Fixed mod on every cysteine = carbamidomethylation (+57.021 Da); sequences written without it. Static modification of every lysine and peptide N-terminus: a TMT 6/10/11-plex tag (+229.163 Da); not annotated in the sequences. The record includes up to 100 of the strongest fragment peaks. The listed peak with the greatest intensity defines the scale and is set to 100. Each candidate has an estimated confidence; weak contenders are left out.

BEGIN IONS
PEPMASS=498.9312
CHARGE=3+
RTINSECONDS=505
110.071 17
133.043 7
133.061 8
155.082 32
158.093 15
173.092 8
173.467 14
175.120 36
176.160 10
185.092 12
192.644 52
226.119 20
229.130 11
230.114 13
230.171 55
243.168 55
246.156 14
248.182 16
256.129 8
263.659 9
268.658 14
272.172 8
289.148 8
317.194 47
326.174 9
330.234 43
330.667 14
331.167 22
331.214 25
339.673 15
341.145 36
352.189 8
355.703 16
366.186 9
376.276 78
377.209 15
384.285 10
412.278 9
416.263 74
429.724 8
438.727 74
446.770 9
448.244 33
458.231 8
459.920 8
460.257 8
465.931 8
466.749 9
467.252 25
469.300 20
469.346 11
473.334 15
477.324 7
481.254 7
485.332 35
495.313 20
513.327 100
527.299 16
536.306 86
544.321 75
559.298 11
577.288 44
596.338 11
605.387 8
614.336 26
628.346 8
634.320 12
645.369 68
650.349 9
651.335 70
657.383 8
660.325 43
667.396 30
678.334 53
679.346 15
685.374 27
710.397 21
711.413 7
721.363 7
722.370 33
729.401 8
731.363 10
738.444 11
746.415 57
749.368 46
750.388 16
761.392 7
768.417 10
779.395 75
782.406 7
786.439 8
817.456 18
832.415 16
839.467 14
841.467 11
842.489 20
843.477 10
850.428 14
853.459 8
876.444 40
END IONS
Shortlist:
1. M[+15.9949]AETATTQVAAR (confidence 99%)
Modified residues: oxidation on M1
Calculated mass: 1493.7711 Da
Mass error: +0.5 ppm
Cleavages seen: 11 of 11
Protein match: Uncharacterized protein (CHLRE_02g095125v5, A0A2K3E1T9)
Residues: 1177-1188
Organism: Chlamydomonas reinhardtii
Neutral mass: 1493.772 Da
Assignments: 158.093 y1-NH3, 175.120 y1, 229.130 y2-NH3, 230.171 intact tag, 246.156 y2, 317.194 y3, 377.209 b1, 416.263 y4, 448.244 b2, 527.299 y5-NH3, 544.321 y5, 577.288 b3, 614.336 b4-CH4SO, 628.346 y6-NH3, 645.369 y6, 660.325 b4-H2O, 678.334 b4, 685.374 b5-CH4SO, 731.363 b5-H2O, 746.415 y7, 749.368 b5, 817.456 y8, 832.415 b6-H2O

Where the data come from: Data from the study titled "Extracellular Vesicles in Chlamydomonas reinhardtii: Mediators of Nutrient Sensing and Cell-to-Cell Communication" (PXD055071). The sample analysed here came from Chlamydomonas reinhardtii. Experimental condition: material: extracellular vesicles from culture medium. Proteins were digested with trypsin. How were the spectra acquired? On Orbitrap Fusion, using HCD.